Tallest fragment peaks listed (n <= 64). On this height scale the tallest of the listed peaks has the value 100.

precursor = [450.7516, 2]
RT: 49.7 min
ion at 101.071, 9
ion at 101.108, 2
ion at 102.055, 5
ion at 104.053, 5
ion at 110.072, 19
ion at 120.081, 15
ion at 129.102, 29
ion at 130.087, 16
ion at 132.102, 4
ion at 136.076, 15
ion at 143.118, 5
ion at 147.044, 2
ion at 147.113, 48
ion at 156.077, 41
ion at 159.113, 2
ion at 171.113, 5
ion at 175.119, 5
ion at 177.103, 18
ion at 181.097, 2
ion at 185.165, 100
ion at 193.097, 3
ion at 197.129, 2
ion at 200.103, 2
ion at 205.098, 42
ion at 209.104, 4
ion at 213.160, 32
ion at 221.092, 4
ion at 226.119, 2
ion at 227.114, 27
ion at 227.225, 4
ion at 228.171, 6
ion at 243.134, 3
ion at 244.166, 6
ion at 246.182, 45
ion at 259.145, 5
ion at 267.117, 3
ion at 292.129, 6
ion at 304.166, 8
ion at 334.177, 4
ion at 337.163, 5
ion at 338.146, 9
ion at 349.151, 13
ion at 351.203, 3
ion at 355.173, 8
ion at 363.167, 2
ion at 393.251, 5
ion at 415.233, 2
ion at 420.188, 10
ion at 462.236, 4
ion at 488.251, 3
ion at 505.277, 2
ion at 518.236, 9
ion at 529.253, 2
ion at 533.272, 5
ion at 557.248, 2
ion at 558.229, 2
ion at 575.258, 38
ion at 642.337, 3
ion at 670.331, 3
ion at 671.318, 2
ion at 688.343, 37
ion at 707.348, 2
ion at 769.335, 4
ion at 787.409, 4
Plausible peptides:
1) LVIGYQAH (near certain)
Formula: C42H65N11O11 | Mass error: +2.4 ppm | Protein: Eukaryotic translation initiation factor 4E-1B (eif4e1b, Q9PW28) | Position in protein: 190-197 | Protein's organism: Danio rerio | Termini: one end was not made by the enzyme
Fragment assignments:
156.077: y1+
227.114: y2+
355.173: y3+
518.236: y4+
575.258: y5+
688.343: y6+
787.409: y7+
213.160: b2+
209.104: y2-H2O+
337.163: y3-H2O+
338.146: y3-NH3+
558.229: y5-NH3+
671.318: y6-NH3+
185.165: a2+
143.118: int(IG-CO)
171.113: int(IG)
193.097: int(GY-CO)
200.103: int(QA)
221.092: int(GY)
292.129: int(YQ)
334.177: int(IGY)
349.151: int(GYQ)
363.167: int(YQA)
420.188: int(GYQA)
462.236: int(IGYQ)
101.071: Q immonium
110.072: H immonium
136.076: Y immonium

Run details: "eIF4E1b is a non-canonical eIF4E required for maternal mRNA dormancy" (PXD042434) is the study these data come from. Derived from Danio rerio. Cleaved with trypsin. Fragmentation | HCD.